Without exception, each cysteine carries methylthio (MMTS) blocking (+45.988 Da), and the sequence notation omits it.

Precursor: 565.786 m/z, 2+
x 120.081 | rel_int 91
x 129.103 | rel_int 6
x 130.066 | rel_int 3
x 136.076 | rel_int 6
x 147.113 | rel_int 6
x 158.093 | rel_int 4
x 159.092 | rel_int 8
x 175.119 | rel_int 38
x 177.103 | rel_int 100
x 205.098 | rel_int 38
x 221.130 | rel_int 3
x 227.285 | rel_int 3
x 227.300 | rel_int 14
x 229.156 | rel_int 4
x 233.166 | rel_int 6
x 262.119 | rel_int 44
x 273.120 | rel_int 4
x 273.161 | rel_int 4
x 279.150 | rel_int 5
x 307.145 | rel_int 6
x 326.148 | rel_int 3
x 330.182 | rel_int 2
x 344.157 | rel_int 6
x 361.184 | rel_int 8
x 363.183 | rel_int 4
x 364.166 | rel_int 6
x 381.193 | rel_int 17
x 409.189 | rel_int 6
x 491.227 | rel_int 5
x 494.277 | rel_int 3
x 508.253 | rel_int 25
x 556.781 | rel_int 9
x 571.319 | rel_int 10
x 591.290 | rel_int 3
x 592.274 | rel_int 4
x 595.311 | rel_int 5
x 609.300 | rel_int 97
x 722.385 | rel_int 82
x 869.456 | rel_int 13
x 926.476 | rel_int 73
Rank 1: GFGFITFADR (very high)
Elemental formula: C54H75N13O14
Backbone bonds with an ion: 7 of 9
Order not fixed by the main ion series: G1-F2, A8-D9
Identified fragments:
- Imm-F, 120.081
- y1-NH3, 158.093
- y1, 175.119
- a2, 177.103
- b2, 205.098
- b3, 262.119
- y2-NH3, 273.120
- y3-NH3, 344.157
- y3, 361.184
- a4, 381.193
- b4, 409.189
- y4-NH3, 491.227
- y4, 508.253
- precursor-H2O(2+), 556.781
- y5-H2O, 591.290
- y5-NH3, 592.274
- y5, 609.300
- y6, 722.385
- y7, 869.456
- y8, 926.476

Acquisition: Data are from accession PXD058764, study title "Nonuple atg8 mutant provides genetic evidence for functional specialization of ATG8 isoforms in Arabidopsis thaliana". The sample is from Arabidopsis thaliana. The study tests whether the nine ATG8 isoforms of Arabidopsis thaliana have specialised functions, using a nonuple atg8 mutant complemented with single isoforms. Proximity labelling proteomics (TurboID fused to ATG8A or ATG8H, with TurboID alone as control) in seedlings under nitrogen starvation or control medium identifies isoform-specific interactors. Recorded for this sample: strain: Col-0; material: seedlings, 7-day-old; extract: streptavidin pull-down of biotinylated proteins, on-bead trypsin digest. The digestion used trypsin. These are HCD spectra acquired on Orbitrap Exploris 480.